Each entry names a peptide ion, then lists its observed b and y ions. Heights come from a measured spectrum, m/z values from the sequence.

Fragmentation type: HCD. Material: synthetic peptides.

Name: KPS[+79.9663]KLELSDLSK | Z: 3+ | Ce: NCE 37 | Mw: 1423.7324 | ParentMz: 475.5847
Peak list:
147.113 [0.73] = y1
226.155 [0.74] = b2
234.145 [0.97] = y2
261.128 [0.01] = b4(2+)
347.229 [0.57] = y3
393.153 [0.04] = b3
438.733 [0.03] = b7(2+)
462.256 [0.29] = y4
521.248 [0.06] = b4
539.763 [0.10] = b9(2+)
549.288 [1.00] = y5
634.332 [0.04] = b5
662.372 [0.65] = y6
763.375 [0.08] = b6
791.415 [0.48] = y7
904.499 [0.27] = y8

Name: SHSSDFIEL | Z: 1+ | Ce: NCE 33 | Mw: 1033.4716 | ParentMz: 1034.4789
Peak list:
225.098 [1.00] = b2
312.130 [0.40] = b3
399.162 [0.08] = b4
514.189 [0.68] = b5
661.258 [0.96] = b6
774.342 [0.45] = b7
903.384 [0.29] = b8
947.447 [0.04] = y8

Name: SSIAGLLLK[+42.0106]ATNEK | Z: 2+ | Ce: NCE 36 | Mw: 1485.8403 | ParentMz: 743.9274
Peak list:
147.113 [0.13] = y1
175.071 [0.19] = b2
276.155 [0.16] = y2
288.155 [0.39] = b3
359.193 [0.08] = b4
390.198 [0.47] = y3
416.214 [0.10] = b5
423.240 [0.02] = y7(2+)
479.782 [0.01] = y8(2+)
491.246 [0.77] = y4
529.298 [0.13] = b6
562.283 [1.00] = y5
606.353 [0.05] = b12(2+)
642.382 [0.05] = b7
732.389 [1.00] = y6
845.473 [0.92] = y7
958.557 [0.75] = y8
1071.641 [0.17] = y9
1128.662 [0.54] = y10
1199.699 [0.39] = y11

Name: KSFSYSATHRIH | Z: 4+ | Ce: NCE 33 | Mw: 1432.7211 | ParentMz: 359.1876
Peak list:
156.077 [1.00] = y1
213.135 [0.05] = y3(2+)
216.134 [0.08] = b2
269.161 [0.12] = y2
274.484 [0.02] = y7(3+)
281.664 [0.52] = y4(2+)
332.188 [0.68] = y5(2+)
363.203 [0.16] = b3
367.706 [0.39] = y6(2+)
411.222 [0.76] = y7(2+)
425.262 [0.50] = y3
450.235 [0.27] = b4
492.754 [0.07] = y8(2+)
536.270 [0.04] = y9(2+)
562.321 [0.51] = y4
613.298 [0.05] = b5
663.369 [0.33] = y5
734.406 [0.09] = y6
821.438 [0.07] = y7